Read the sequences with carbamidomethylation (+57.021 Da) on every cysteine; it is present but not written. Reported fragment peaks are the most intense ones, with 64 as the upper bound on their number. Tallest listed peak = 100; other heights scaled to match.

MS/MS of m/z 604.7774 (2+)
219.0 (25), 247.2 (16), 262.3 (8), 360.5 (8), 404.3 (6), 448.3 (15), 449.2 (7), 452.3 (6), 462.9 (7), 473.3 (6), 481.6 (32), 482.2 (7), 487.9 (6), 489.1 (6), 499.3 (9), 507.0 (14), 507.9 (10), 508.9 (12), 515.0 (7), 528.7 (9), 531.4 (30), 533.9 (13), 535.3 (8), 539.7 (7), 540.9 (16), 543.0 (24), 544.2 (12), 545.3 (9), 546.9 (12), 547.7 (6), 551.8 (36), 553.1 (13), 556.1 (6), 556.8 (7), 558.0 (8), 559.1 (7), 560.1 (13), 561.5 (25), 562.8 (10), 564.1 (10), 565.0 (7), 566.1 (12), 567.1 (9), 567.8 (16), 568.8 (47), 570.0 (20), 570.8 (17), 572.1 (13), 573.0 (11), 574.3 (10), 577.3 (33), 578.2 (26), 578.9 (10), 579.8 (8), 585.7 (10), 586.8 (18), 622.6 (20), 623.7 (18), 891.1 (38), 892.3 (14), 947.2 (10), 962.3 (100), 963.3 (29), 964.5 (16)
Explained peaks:
219.0 → a2
247.2 → b2
262.3 → y2
404.3 → a5
448.3 → y4
481.6 → y10 2+
531.4 → y11 2+
535.3 → y5
891.1 → y9
892.3 → y9 13C
947.2 → b10
962.3 → y10
963.3 → y10 13C
Top hit: FVAGGNQSGEDK
Confidence: 98%
Modifications: none
Elemental formula: C50H77N15O20
Calculated monoisotopic mass: 1207.5469 Da
Precursor error: -5.5 ppm
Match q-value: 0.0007
Protein: Type VI secretion system effector, Hcp1 family (PP_3089, Q88IB0)
Location: 121-132
Organism: Pseudomonas putida
Order not shown by the fragments: G4-Q7, G9-E10, D11-K12

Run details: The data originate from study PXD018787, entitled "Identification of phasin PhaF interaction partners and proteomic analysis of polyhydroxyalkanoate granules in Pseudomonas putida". The sample was prepared from Pseudomonas putida KT2440. Sample conditions: strain: KT2440; material: PHA granules; medium: M63 nitrogen-limited minimal medium with 15 mM sodium octanoate; time: 24 hours; extract: glycerol gradient granule isolation. The protease used was trypsin. Spectra were recorded on LTQ Orbitrap Velos using CID fragmentation. Low-resolution MS/MS; allow 0.5 m/z on fragment masses.